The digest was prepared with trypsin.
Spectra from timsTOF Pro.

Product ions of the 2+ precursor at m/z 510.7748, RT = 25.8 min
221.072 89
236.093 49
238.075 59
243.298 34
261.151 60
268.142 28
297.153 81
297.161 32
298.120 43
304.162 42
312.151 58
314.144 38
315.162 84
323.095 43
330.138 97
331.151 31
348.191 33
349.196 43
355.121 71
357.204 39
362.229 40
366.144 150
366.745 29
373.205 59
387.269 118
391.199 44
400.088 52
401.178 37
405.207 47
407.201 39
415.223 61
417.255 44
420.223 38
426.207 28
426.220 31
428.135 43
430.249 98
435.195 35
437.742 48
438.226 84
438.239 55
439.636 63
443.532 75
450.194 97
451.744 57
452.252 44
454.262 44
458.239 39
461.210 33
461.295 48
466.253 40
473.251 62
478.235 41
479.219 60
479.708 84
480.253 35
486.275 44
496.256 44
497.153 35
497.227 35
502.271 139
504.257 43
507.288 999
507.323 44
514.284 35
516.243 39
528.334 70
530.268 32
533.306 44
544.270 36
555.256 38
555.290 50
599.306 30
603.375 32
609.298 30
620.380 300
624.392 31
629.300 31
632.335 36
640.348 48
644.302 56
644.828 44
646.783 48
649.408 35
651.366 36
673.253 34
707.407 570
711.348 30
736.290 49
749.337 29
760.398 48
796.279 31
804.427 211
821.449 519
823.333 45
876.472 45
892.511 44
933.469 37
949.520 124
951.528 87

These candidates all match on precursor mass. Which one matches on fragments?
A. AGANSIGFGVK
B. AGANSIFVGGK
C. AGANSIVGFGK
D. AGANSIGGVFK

B fits best.

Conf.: 99%
Ions assigned:
- y3, 261.151
- int(FVG), 304.162
- b4, 314.144
- int(GANS), 330.138
- int(SIF), 348.191
- b5, 401.178
- y9-H2O^2+, 437.742
- y9-NH3^2+, 438.239
- y10-H2O^2+, 466.253
- b6-H2O, 496.256
- b6-NH3, 497.227
- prec-NH3^2+, 502.271
- y5, 507.288
- y6, 620.380
- b7-NH3, 644.302
- y7, 707.407
- b8, 760.398
- y8-NH3, 804.427
- y8, 821.449
- y10, 949.520